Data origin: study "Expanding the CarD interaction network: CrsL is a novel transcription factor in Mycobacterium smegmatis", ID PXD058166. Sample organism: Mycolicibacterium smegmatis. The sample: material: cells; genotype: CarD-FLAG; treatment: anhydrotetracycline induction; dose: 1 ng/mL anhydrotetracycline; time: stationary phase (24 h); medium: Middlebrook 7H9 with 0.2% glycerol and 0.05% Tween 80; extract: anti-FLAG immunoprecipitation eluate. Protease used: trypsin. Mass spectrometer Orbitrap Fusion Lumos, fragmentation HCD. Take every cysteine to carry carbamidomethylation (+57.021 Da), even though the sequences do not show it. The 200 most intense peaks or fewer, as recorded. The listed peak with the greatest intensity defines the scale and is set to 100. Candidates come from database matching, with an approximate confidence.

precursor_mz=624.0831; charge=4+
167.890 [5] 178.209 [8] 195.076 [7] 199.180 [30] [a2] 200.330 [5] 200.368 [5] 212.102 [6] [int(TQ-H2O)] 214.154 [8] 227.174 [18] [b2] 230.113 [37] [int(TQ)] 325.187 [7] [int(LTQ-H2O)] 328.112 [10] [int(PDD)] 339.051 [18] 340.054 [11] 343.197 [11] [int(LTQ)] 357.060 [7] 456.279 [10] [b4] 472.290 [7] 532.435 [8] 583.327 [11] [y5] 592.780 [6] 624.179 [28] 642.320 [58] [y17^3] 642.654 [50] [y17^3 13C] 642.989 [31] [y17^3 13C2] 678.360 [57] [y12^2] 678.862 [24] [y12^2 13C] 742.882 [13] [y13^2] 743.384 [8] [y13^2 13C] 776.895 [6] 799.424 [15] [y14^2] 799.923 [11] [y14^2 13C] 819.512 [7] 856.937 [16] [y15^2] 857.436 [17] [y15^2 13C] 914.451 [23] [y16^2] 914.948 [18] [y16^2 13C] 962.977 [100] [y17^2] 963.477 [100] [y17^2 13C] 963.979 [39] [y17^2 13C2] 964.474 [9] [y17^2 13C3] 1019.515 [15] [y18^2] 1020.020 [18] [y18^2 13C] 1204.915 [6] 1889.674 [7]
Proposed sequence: LLTQIPDDLEPDRAAYVASHLR
P(correct): 90%
Calculated mass: 2492.3023 Da
Share of listed intensity explained: 84%
Bond coverage: 9 of 21
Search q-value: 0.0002
Order taken from the database: T3-Q4, P11-V17, A18-R22